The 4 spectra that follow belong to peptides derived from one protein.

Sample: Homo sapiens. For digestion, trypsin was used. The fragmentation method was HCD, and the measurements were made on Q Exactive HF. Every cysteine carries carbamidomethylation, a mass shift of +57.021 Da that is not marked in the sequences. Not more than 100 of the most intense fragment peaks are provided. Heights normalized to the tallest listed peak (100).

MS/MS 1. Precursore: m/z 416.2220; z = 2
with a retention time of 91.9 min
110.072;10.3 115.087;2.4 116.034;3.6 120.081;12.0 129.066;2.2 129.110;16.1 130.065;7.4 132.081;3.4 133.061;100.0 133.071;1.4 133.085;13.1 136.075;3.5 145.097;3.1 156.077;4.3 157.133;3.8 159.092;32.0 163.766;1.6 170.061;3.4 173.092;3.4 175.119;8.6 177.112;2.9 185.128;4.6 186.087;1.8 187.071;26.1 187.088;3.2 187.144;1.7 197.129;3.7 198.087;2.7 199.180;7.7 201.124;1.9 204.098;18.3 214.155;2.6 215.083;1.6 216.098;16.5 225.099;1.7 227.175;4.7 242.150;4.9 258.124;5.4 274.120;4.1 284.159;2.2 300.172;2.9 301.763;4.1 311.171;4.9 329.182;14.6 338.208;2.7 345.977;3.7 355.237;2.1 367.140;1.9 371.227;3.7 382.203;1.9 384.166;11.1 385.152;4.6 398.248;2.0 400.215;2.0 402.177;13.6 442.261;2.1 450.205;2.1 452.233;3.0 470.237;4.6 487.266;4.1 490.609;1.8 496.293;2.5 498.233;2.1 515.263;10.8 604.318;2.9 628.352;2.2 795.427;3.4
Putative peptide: WSQLLAN
Match confidence: 98%
Ions assigned: 133.061 y1, 204.098 y2, 274.120 b2, 402.177 b3, 515.263 b4, 628.352 b5, 116.034 y1-NH3, 186.087 y2-H2O, 187.071 y2-NH3, 384.166 b3-H2O, 385.152 b3-NH3, 498.233 b4-NH3, 487.266 a4, 157.133 internal LA-CO, 185.128 internal LA, 198.087 internal SQ-H2O, 199.180 internal LL-CO, 214.155 internal QL-CO, 216.098 internal SQ, 227.175 internal LL, 242.150 internal QL, 311.171 internal SQL-H2O, 329.182 internal SQL, 355.237 internal QLL, 159.092 immonium W

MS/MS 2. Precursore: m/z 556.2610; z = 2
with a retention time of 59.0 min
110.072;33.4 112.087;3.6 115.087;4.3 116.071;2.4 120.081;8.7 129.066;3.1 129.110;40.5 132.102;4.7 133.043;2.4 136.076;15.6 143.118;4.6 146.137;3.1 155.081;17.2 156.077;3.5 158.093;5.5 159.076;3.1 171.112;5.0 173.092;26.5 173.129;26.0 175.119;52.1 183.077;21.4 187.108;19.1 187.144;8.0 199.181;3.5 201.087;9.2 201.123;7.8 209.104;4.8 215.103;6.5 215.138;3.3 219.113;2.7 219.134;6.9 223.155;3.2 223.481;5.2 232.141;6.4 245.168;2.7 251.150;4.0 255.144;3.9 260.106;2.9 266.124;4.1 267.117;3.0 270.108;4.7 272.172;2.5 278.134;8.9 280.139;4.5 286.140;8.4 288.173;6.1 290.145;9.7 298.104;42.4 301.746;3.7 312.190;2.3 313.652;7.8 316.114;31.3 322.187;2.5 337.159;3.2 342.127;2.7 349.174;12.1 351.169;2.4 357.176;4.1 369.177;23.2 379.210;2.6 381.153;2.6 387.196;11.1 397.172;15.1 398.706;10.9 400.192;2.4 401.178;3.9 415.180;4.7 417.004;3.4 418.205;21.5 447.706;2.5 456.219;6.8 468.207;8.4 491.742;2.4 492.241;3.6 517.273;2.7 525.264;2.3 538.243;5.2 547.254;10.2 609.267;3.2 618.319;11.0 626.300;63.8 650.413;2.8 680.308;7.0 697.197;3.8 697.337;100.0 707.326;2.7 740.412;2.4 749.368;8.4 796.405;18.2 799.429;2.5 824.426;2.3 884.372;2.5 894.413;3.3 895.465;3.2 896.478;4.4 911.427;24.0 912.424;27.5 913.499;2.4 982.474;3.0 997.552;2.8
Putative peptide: EADVAAHQDR
Match confidence: 99%
Ions assigned: 175.119 y1, 290.145 y2, 418.205 y3, 626.300 y5, 313.652 y5(2+), 697.337 y6, 349.174 y6(2+), 796.405 y7, 398.706 y7(2+), 911.427 y8, 456.219 y8(2+), 982.474 y9, 491.742 y9(2+), 201.087 b2, 316.114 b3, 415.180 b4, 158.093 y1-NH3, 400.192 y3-H2O, 401.178 y3-NH3, 538.243 y4-NH3, 609.267 y5-NH3, 680.308 y6-NH3, 894.413 y8-NH3, 447.706 y8-NH3(2+), 183.077 b2-H2O, 298.104 b3-H2O, 397.172 b4-H2O, 468.207 b5-H2O, 173.092 a2, 547.254 prec-H2O(2+), 143.118 internal VA-CO, 171.112 internal VA, 187.108 internal DV-CO, 209.104 internal AH, 215.103 internal DV, 266.124 internal HQ, 280.139 internal AAH, 286.140 internal ADV, 337.159 internal AHQ, 357.176 internal ADVA, 379.210 internal VAAH, 381.153 internal HQD, 110.072 immonium H, 112.087 immonium R-NH3, 912.424 y8 iso1

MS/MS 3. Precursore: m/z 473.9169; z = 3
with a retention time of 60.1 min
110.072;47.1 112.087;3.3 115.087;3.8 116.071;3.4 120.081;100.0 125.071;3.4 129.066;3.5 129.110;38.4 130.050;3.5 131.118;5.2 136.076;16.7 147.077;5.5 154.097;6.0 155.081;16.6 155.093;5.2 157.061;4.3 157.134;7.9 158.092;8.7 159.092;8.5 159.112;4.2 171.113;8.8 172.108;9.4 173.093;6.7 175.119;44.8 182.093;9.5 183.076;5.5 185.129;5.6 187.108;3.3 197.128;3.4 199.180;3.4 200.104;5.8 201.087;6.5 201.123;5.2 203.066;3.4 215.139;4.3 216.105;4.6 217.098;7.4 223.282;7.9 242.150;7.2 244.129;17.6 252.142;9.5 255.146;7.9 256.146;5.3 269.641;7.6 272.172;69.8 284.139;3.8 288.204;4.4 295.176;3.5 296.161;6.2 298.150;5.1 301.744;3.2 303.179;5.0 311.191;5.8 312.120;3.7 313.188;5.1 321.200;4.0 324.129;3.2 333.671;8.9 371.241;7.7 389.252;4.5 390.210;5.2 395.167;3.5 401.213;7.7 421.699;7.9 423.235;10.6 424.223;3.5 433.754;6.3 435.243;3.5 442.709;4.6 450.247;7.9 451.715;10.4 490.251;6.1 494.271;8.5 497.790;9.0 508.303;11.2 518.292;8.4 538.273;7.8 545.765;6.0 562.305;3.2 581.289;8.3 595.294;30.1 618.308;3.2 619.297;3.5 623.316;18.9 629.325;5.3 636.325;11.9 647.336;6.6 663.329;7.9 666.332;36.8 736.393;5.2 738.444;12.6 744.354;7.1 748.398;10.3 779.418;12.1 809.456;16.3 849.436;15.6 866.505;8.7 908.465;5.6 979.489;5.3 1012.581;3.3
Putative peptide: QALQAEIAGHEPR
Match confidence: 99%
Ions assigned: 175.119 y1, 272.172 y2, 401.213 y3, 538.273 y4, 269.641 y4(2+), 595.294 y5, 298.150 y5(2+), 666.332 y6, 333.671 y6(2+), 779.418 y7, 390.210 y7(2+), 908.465 y8, 979.489 y9, 490.251 y9(2+), 200.104 b2, 313.188 b3, 623.316 b12(2+), 158.092 y1-NH3, 255.146 y2-NH3, 545.765 y10-NH3(2+), 182.093 b2-H2O, 183.076 b2-NH3, 295.176 b3-H2O, 296.161 b3-NH3, 423.235 b4-H2O, 424.223 b4-NH3, 494.271 b5-H2O, 736.393 b7-H2O, 172.108 a2, 129.066 internal AG, 157.134 internal AL-CO, 173.093 internal AE-CO, 185.129 internal AL, 201.087 internal AE, 242.150 internal LQ, 324.129 internal GHE, 395.167 internal AGHE, 110.072 immonium H, 112.087 immonium R-NH3

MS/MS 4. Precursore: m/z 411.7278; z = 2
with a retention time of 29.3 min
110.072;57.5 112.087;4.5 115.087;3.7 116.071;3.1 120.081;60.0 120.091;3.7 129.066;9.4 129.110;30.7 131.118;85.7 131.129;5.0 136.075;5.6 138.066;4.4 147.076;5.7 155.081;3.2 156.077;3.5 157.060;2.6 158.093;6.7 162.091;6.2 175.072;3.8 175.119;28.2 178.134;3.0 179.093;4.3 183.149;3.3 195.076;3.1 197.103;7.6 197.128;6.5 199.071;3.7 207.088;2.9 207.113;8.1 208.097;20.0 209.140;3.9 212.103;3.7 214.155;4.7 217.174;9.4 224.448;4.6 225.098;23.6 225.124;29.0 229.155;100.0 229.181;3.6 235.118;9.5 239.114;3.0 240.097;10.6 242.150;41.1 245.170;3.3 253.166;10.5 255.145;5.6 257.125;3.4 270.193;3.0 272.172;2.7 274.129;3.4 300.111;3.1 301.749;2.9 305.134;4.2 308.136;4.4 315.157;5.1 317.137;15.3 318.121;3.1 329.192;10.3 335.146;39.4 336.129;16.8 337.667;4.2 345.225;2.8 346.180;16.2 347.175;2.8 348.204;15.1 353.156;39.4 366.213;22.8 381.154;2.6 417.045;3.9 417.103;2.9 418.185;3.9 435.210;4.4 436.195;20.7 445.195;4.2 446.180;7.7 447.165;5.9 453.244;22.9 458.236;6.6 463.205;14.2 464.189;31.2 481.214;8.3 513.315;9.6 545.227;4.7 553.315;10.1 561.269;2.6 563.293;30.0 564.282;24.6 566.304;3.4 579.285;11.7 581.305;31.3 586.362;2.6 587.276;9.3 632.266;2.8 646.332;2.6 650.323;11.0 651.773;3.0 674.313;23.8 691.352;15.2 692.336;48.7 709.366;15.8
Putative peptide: LQQSHPL
Match confidence: 99%
Ions assigned: 229.155 y2, 366.213 y3, 453.244 y4, 581.305 y5, 709.366 y6, 242.150 b2, 691.352 b6, 346.180 b6(2+), 348.204 y3-H2O, 563.293 y5-H2O, 564.282 y5-NH3, 692.336 y6-NH3, 225.124 b2-NH3, 337.667 b6-NH3(2+), 214.155 a2, 335.146 internal QSH-H2O, 353.156 internal QSH, 481.214 internal QQSH, 110.072 immonium H

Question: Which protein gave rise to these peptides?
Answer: Spectrin alpha chain, non-erythrocytic 1 (SPTAN1, Q13813).